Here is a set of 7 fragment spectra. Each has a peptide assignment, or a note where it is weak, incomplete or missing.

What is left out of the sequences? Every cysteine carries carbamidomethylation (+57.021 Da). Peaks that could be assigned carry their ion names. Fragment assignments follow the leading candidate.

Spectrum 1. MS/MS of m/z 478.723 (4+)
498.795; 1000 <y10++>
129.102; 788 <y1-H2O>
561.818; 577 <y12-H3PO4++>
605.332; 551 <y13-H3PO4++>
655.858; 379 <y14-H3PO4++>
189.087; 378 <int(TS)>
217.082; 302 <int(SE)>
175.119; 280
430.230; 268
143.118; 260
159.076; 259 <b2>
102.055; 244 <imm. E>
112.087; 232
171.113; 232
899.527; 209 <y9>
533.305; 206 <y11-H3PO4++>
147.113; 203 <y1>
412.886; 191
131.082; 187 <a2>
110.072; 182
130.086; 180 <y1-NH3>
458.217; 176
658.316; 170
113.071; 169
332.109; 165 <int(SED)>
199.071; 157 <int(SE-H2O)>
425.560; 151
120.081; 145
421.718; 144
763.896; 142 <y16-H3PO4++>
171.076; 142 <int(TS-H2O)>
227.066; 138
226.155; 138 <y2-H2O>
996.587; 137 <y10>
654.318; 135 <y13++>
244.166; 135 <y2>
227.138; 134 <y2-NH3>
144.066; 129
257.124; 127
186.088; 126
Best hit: ASEDTTSGS[+79.9663]PPKKSSAGPK (prob. 0.98)
Protein match: Apoptosis inhibitor 5 (API5, Q9BZZ5); Location: 456-474; Stretches of unproven order: A1-S2, E3-T6, S7-S9, P11-G17

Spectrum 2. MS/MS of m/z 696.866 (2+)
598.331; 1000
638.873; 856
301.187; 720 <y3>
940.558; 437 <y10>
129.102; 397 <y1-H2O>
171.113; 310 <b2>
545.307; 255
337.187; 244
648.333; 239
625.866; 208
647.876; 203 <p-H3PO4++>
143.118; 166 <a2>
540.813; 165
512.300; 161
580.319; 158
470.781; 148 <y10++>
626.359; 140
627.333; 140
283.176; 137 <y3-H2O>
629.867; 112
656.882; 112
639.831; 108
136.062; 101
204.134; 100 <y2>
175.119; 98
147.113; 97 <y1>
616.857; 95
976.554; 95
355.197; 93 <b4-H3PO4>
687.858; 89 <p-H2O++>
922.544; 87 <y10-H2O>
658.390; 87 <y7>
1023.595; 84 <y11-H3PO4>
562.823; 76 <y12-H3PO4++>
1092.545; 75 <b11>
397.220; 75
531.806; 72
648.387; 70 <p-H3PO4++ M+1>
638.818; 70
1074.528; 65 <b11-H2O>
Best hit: AVTT[+79.9663]PGKKGATPGK (prob. 0.98)
Protein match: Nucleolin (NCL, P19338); Location: 103-116; Stretches of unproven order: A1-V2, T3-T4, P5-K7, K8-T11

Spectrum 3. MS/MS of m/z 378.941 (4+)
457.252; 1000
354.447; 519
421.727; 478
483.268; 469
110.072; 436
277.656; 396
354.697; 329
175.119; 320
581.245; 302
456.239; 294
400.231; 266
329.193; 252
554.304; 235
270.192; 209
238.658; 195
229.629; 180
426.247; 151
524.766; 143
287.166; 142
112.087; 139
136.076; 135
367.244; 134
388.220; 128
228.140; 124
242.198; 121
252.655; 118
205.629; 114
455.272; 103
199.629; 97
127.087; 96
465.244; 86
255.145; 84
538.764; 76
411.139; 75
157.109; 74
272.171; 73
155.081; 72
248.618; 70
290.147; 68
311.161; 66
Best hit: unknown

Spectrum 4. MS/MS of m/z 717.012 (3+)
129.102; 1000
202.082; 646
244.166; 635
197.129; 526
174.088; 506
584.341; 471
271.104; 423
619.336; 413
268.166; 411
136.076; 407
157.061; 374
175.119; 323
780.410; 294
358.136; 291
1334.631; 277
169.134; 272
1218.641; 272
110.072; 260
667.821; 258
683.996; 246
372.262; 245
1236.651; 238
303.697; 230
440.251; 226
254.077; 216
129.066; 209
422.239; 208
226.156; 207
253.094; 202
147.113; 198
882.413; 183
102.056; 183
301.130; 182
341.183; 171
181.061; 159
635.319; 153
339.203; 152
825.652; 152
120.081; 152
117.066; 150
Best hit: not identified

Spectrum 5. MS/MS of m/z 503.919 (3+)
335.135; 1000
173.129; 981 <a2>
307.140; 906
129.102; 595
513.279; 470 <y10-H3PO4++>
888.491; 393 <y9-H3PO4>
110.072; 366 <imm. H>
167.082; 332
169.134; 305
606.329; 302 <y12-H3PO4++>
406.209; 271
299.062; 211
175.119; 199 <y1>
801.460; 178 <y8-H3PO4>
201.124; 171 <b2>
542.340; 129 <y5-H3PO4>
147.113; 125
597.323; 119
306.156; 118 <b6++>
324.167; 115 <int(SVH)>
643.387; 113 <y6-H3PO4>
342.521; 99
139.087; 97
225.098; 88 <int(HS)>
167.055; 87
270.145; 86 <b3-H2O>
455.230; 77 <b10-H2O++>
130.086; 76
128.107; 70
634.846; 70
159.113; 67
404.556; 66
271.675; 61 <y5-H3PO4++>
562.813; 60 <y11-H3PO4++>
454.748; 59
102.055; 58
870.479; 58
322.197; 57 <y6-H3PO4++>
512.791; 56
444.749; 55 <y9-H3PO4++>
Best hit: SLSVHSGTTGS[+79.9663]LKR (prob. 0.95)
Protein match: Serine/threonine/tyrosine-interacting protein (STYX, Q8WUJ0); Location: 191-204; Stretches of unproven order: S1-L2, S3-S6, G7-K13

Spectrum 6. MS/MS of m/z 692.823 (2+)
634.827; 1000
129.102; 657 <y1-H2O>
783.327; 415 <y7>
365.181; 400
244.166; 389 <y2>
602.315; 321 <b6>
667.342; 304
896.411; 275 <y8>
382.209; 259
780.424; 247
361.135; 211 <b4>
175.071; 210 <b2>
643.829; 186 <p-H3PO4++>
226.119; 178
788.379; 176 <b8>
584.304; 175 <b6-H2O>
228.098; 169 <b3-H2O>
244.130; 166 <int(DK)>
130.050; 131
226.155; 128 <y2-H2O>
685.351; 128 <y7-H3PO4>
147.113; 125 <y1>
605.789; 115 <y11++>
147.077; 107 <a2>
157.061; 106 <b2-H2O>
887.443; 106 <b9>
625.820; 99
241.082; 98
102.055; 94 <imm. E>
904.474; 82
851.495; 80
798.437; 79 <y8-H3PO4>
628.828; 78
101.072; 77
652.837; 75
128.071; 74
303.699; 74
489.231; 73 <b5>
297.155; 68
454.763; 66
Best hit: SSADKIGEVSS[+79.9663]PK (prob. 0.80); or SSADKIGEVS[+79.9663]SPK (prob. 0.15)
Positional isomers that this scan does not fully resolve.
Protein match: Replication factor C subunit 1 (RFC1, P35251); Location: 302-314

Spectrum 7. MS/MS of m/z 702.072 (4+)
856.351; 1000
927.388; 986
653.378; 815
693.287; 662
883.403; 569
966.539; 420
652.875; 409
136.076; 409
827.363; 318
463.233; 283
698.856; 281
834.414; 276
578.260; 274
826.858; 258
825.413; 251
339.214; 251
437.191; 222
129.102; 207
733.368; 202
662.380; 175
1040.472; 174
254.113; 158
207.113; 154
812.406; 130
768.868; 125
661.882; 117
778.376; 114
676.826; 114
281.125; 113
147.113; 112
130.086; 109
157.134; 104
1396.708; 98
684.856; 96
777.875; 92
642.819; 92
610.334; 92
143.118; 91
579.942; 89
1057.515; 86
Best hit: no confident match

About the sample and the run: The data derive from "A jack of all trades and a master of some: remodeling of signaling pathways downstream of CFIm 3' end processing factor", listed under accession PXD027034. Species sampled: Homo sapiens. MS/MS acquired on Q Exactive HF.